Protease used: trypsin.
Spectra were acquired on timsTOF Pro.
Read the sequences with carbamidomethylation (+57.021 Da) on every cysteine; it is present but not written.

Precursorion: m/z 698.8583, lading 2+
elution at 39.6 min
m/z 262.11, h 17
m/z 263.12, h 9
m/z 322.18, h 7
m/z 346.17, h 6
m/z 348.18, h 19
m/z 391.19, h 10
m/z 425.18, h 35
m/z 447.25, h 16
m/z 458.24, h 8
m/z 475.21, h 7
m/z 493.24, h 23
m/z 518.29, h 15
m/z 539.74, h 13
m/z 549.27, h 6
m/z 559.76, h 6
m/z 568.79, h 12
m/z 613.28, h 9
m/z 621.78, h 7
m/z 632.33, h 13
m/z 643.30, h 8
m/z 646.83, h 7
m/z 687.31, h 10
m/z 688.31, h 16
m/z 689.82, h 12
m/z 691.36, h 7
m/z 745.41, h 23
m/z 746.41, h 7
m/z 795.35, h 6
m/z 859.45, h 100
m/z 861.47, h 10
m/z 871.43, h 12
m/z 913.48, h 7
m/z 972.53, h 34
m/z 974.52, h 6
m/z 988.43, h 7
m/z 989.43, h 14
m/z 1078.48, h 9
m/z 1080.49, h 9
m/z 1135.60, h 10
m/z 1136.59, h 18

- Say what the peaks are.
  {"y3 +SNK": 348.18, "y4 +V": 447.25, "y5 +A": 518.29, "y6 +N": 632.33, "y7 +L": 745.41, "y8 +N": 859.45, "y9 +I": 972.53, "y10 +Y": 1135.60, "b2 +FN": 262.11, "b3 +Y": 425.18, "internal NYI": 391.19}

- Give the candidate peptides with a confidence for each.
  1. FNYINLNAVSNK (prob. 0.99)

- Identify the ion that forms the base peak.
  Ion: y8. m/z: 859.45. Corresponds to the last 8 residues (NLNAVSNK), charge 1+.

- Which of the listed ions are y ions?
  y3, y4, y5, y6, y7, y8, y9 and y10.

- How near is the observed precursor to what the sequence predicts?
  By calculation the m/z is 698.8646, which means an error of -9.0 ppm.

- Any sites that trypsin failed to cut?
  Zero.